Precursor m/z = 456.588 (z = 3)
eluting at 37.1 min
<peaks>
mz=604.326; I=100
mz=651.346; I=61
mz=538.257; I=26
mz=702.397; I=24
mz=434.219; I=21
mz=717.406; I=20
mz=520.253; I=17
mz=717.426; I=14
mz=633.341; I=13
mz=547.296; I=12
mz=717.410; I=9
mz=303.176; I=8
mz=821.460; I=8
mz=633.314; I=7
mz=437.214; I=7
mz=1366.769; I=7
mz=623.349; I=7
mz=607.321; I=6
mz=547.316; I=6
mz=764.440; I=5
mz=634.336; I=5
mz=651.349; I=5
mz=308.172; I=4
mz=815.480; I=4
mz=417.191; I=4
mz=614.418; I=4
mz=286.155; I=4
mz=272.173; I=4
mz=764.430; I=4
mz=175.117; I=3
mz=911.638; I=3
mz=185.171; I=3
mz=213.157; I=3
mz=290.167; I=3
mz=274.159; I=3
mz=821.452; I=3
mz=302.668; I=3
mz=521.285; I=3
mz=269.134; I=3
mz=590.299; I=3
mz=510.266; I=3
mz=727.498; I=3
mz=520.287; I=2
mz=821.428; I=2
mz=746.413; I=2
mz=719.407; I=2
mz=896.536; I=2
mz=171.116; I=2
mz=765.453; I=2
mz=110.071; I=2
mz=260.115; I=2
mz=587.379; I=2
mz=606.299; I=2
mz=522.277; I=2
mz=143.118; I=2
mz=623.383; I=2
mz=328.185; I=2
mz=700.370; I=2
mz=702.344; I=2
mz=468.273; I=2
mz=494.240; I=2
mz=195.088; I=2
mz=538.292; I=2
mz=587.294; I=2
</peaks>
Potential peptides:
  HGLETLIGLMQR 0.99
Modified residues: none; Monoisotopic mass: 1366.7391 Da; Intensity explained: 67%; Bonds covered: 10 of 11; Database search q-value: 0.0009; Residues whose order the peaks leave open: H1-G2
Annotation: {"175.117": "y1", "303.176": "y2", "434.219": "y3", "547.296": "y4", "274.159": "y4^2", "604.326": "y5", "302.668": "y5^2", "717.406": "y6", "195.088": "b2", "308.172": "b3", "437.214": "b4", "538.257": "b5", "651.346": "b6", "764.430": "b7", "821.452": "b8", "286.155": "y2-17", "417.191": "y3-17", "587.294": "y5-17", "700.370": "y6-17", "522.277": "y9-17^2", "520.253": "b5-18", "633.341": "b6-18", "746.413": "b7-18", "510.266": "a5", "623.349": "a6", "110.071": "immonium H"}

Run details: The sample derives from Schistosoma haematobium. Recorded for this sample: strain: Egyptian strain. The digestion used trypsin. Recorded on TripleTOF 5600.